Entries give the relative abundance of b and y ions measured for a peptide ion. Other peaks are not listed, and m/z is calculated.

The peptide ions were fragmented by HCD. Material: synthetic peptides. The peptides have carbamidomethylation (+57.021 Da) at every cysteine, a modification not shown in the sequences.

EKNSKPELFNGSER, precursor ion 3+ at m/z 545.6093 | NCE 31
{175.119, 12} = y1+
{224.611, 1} = y4++
{258.145, 3} = b2+
{281.633, 3} = y5++
{304.162, 3} = y2+
{342.687, 1} = b6++
{355.167, 7} = y6++
{372.188, 5} = b3+
{391.194, 8} = y3+
{407.209, 2} = b7++
{411.709, 2} = y7++
{448.215, 60} = y4+
{459.220, 2} = b4+
{463.751, 2} = b8++
{524.757, 29} = y9++
{537.285, 3} = b9++
{562.258, 100} = y5+
{587.315, 3} = b5+
{588.804, 15} = y10++
{594.306, 1} = b10++
{632.320, 12} = y11++
{666.333, 2} = b12++
{684.367, 1} = b6+
{689.341, 56} = y12++
{709.326, 58} = y6+
{753.389, 4} = y13++
{813.410, 3} = b7+
{822.410, 19} = y7+
{926.494, 3} = b8+
{951.453, 6} = y8+
{1048.506, 45} = y9+
{1073.563, 1} = b9+
{1176.601, 1} = y10+
{1263.633, 1} = y11+

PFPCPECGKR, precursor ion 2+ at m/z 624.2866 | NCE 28
{175.119, 4} = y1+
{245.128, 13} = b2+
{373.684, 4} = y6++
{453.700, 7} = y7++
{502.226, 100} = y8++
{520.266, 1} = y4+
{575.760, 14} = y9++
{746.361, 31} = y6+
{906.392, 6} = y7+
{1003.445, 48} = y8+
{1150.513, 1} = y9+

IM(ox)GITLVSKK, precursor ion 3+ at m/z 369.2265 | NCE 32
{147.113, 30} = y1+
{181.624, 2} = y3++
{231.158, 8} = y4++
{261.127, 31} = b2+
{275.208, 31} = y2+
{287.700, 1} = y5++
{318.148, 56} = b3+
{338.224, 2} = y6++
{362.240, 100} = y3+
{394.766, 1} = y7++
{423.276, 2} = y8++
{431.232, 19} = b4+
{461.308, 80} = y4+
{496.794, 1} = y9++
{532.280, 12} = b5+
{574.392, 20} = y5+
{645.364, 2} = b6+
{675.440, 29} = y6+
{788.524, 2} = y7+
{845.545, 4} = y8+

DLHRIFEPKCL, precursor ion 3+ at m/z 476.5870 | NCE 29
{132.102, 37} = y1+
{229.118, 9} = b2+
{259.144, 8} = y4++
{261.643, 16} = b4++
{292.133, 49} = y2+
{318.185, 18} = b5++
{366.177, 10} = b3+
{391.719, 14} = b6++
{420.228, 6} = y3+
{456.240, 41} = b7++
{504.767, 11} = b8++
{517.280, 51} = y4+
{522.278, 16} = b4+
{531.792, 22} = y8++
{568.814, 21} = b9++
{600.321, 100} = y9++
{635.362, 10} = b5+
{646.323, 6} = y5+
{782.431, 8} = b6+
{793.391, 6} = y6+
{906.475, 2} = y7+
{911.473, 26} = b7+

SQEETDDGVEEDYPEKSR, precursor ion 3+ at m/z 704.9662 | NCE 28
{175.119, 30} = y1+
{216.098, 100} = b2+
{345.140, 32} = b3+
{616.341, 30} = y5+
{654.807, 48} = y11++
{712.320, 69} = y12++
{769.834, 42} = y13++
{779.405, 39} = y6+
{820.358, 58} = y14++
{884.879, 54} = y15++
{949.400, 81} = y16++
{1152.517, 46} = y9+

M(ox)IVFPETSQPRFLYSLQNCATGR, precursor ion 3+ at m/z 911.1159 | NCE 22
{261.127, 36} = b2+
{360.195, 58} = b3+
{507.264, 26} = b4+
{678.299, 1} = y6+
{781.905, 1} = b13++
{793.399, 2} = y13++
{806.357, 2} = y7+
{834.407, 2} = b7+
{841.925, 4} = y14++
{906.953, 2} = b15++
{949.471, 3} = y16++
{999.994, 5} = y17++
{1064.516, 3} = y18++
{1113.042, 100} = y19++
{1146.550, 5} = b10+
{1169.537, 2} = y10+
{1186.576, 70} = y20++
{1236.110, 43} = y21++

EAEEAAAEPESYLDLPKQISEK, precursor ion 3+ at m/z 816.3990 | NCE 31
{147.113, 7} = y1+
{201.087, 34} = b2+
{276.155, 3} = y2+
{330.130, 31} = b3+
{363.187, 15} = y3+
{415.243, 1} = y7++
{459.172, 9} = b4+
{471.785, 1} = y8++
{476.271, 6} = y4+
{530.209, 7} = b5+
{585.840, 1} = y10++
{601.246, 7} = b6+
{604.330, 6} = y5+
{667.372, 1} = y11++
{672.284, 4} = b7+
{710.888, 10} = y12++
{732.425, 3} = y6+
{775.409, 4} = y13++
{801.326, 2} = b8+
{823.935, 100} = y14++
{829.478, 42} = y7+
{888.457, 15} = y15++
{923.975, 20} = y16++
{942.562, 15} = y8+
{959.494, 19} = y17++
{995.012, 11} = y18++
{1057.589, 19} = y9+
{1059.534, 4} = y19++
{1124.055, 2} = y20++
{1170.673, 14} = y10+
{1333.736, 6} = y11+
{1420.768, 7} = y12+
{1549.811, 2} = y13+
{1646.864, 8} = y14+

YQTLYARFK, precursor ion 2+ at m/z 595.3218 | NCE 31
{147.113, 3} = y1+
{292.129, 33} = b2+
{294.181, 3} = y2+
{342.695, 1} = y5++
{393.177, 11} = b3+
{449.761, 3} = y7++
{450.282, 4} = y3+
{513.790, 6} = y8++
{521.319, 12} = y4+
{684.383, 41} = y5+
{797.467, 30} = y6+
{896.462, 2} = b7+
{898.515, 100} = y7+
{1026.573, 5} = y8+
{1043.531, 1} = b8+

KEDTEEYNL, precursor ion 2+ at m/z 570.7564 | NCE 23
{132.102, 36} = y1+
{246.145, 38} = y2+
{258.145, 2} = b2+
{366.656, 3} = b6++
{373.172, 5} = b3+
{409.208, 10} = y3+
{448.188, 7} = b7++
{474.219, 6} = b4+
{505.209, 15} = b8++
{538.251, 3} = y4+
{603.262, 22} = b5+
{667.293, 1} = y5+
{732.305, 100} = b6+
{768.341, 1} = y6+
{895.368, 81} = b7+
{1009.411, 73} = b8+

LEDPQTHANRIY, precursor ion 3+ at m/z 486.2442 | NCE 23
{182.081, 2} = y1+
{243.134, 21} = b2+
{295.165, 1} = y2+
{358.161, 7} = b3+
{387.206, 1} = y6++
{411.193, 1} = b7++
{437.730, 1} = y7++
{446.712, 1} = b8++
{451.266, 1} = y3+
{501.759, 2} = y8++
{550.286, 58} = y9++
{565.309, 1} = y4+
{581.784, 2} = b10++
{583.272, 1} = b5+
{607.799, 100} = y10++
{636.346, 3} = y5+
{638.326, 1} = b11++
{672.321, 46} = y11++
{773.405, 3} = y6+
{874.453, 2} = y7+
{1002.512, 1} = y8+
{1099.564, 1} = y9+

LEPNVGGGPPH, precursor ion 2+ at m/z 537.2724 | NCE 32
{156.077, 24} = y1+
{243.134, 23} = b2+
{253.130, 11} = y2+
{261.127, 1} = y6++
{310.661, 1} = y7++
{350.182, 38} = y3+
{367.683, 1} = y8++
{407.204, 16} = y4+
{416.209, 100} = y9++
{454.230, 2} = b4+
{464.225, 25} = y5+
{521.247, 92} = y6+
{553.298, 2} = b5+
{620.315, 48} = y7+
{734.358, 37} = y8+
{831.411, 82} = y9+
{960.453, 1} = y10+

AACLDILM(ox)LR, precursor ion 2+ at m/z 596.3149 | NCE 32
{143.081, 12} = b2+
{175.119, 10} = y1+
{288.203, 10} = y2+
{303.112, 57} = b3+
{416.196, 3} = b4+
{435.238, 18} = y3+
{525.278, 10} = y8++
{531.223, 6} = b5+
{548.323, 44} = y4+
{560.796, 1} = y9++
{644.307, 2} = b6+
{661.407, 31} = y5+
{776.433, 100} = y6+
{889.518, 53} = y7+
{1049.548, 16} = y8+